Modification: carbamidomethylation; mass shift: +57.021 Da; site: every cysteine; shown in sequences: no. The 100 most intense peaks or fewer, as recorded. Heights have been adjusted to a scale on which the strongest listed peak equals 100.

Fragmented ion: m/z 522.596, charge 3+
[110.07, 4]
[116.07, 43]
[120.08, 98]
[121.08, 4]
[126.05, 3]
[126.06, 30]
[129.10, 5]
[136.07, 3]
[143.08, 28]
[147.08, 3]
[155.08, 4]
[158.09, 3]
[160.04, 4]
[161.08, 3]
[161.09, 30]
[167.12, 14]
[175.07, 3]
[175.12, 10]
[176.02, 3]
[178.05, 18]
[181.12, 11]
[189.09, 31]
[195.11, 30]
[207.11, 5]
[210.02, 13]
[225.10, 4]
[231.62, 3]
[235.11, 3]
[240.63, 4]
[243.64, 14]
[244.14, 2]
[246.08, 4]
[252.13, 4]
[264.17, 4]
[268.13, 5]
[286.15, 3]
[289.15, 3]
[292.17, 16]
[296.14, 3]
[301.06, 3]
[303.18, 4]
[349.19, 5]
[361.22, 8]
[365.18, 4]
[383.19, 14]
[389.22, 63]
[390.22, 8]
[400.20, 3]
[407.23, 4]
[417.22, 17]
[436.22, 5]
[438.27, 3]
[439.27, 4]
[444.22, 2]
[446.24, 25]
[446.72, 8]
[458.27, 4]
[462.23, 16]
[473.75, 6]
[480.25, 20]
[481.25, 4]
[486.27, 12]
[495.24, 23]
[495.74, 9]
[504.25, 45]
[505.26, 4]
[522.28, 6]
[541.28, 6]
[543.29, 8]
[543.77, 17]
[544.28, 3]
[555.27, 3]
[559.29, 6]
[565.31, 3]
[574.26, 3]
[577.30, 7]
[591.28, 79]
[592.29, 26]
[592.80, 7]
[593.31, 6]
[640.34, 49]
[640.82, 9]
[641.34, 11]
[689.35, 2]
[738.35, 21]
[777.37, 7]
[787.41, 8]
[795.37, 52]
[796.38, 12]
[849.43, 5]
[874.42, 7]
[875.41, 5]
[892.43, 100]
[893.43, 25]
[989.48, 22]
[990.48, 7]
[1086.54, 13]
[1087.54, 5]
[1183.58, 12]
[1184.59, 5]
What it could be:
1. STPPPPPPGFSSNQR [confident, 99%]
Calculated monoisotopic mass: 1564.7634 Da
Intensity explained: 75%
Observed mass: 1564.766 Da
Matched peaks: 120.08 is imm F, 121.08 is imm F M+1, 147.08 is internal SS-CO, 155.08 is internal PG, 158.09 is y1-NH3+, 161.09 is a2+, 167.12 is internal PP-CO, 175.07 is internal SS, 175.12 is y1+, 189.09 is b2+, 195.11 is internal PP, 207.11 is internal FS-CO, 235.11 is internal FS, 252.13 is internal PPG, 268.13 is b3-H2O+, 286.15 is y2-NH3+, 292.17 is internal PPP, 296.14 is y5++, 303.18 is y2+, 349.19 is internal PPPG, 365.18 is b4-H2O+, 383.19 is b4+, 389.22 is internal PPPP, 390.22 is internal PPPP M+1, 400.20 is y3-NH3+, 417.22 is y3+, 446.24 is internal PPPPG, 446.72 is y8++, 462.23 is b5-H2O+, 480.25 is b5+, 481.25 is b5+ M+1, 486.27 is internal PPPPP, 495.24 is y9++, 495.74 is y9++ M+1, 504.25 is y4+, 505.26 is y4+ M+1, 543.29 is internal PPPPPG, 543.77 is y10++, 559.29 is b6-H2O+, 574.26 is y5-NH3+, 577.30 is b6+, 591.28 is y5+, 592.29 is y5+ M+1, 593.31 is internal PPPPGF, 640.82 is y12++, 689.35 is y13++, 738.35 is y6+, 777.37 is y7-H2O+, 795.37 is y7+, 796.38 is y7+ M+1, 874.42 is y8-H2O+, 875.41 is y8-NH3+, 892.43 is y8+, 893.43 is y8+ M+1, 989.48 is y9+, 990.48 is y9+ M+1, 1086.54 is y10+, 1087.54 is y10+ M+1, 1183.58 is y11+, 1184.59 is y11+ M+1

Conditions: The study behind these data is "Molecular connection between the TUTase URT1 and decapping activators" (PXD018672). The sample was prepared from Arabidopsis thaliana. Proteins were subjected to digestion with trypsin.